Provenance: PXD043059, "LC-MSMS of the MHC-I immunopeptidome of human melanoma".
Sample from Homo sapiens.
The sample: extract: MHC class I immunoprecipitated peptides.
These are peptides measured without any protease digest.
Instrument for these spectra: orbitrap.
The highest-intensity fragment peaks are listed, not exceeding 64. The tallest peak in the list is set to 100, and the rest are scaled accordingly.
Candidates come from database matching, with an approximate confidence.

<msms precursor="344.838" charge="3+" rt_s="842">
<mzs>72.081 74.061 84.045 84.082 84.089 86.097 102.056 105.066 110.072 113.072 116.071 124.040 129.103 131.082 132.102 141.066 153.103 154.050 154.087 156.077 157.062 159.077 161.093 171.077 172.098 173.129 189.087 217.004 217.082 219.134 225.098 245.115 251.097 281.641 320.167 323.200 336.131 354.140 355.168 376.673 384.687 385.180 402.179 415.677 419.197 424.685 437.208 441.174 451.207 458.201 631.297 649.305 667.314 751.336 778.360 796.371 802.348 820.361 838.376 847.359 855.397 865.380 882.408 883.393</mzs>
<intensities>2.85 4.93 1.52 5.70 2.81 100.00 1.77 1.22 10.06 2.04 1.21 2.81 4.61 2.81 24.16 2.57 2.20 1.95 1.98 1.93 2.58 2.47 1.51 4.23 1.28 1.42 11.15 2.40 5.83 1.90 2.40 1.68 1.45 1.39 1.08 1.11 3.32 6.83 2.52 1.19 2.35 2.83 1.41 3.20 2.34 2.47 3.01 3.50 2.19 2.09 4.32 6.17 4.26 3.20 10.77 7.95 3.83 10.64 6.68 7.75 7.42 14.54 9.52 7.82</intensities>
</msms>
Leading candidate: SEHSKGTSSI [very high, 99%]
Mods: none
Elemental formula: C41H69N13O18
Monoisotopic mass: 1031.4884 Da
Backbone bonds with an ion: 5 of 9
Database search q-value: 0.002
From protein: E3 ubiquitin-protein ligase RBBP6 (RBBP6, Q7Z6E9)
Position in protein: 444-453
Species: Homo sapiens
Measured neutral mass: 1031.492 Da
Residues whose order the peaks leave open: S1-E2, K5-S8
Peak identities:
* 132.102 = y1
* 219.134 = y2
* 217.082 = b2
* 354.140 = b3
* 441.174 = b4
* 451.207 = b9++
* 336.131 = b3-H2O
* 355.168 = b7-H2O++
* 796.371 = b8-H2O
* 883.393 = b9-H2O
* 189.087 = a2
* 131.082 = int GT-CO
* 141.066 = int GT-H2O
* 159.077 = int GT
* 225.098 = int HS
* 74.061 = immonium T
* 84.045 = immonium E-H2O
* 84.082 = immonium K-NH3
* 86.097 = immonium L/I
* 102.056 = immonium E
* 110.072 = immonium H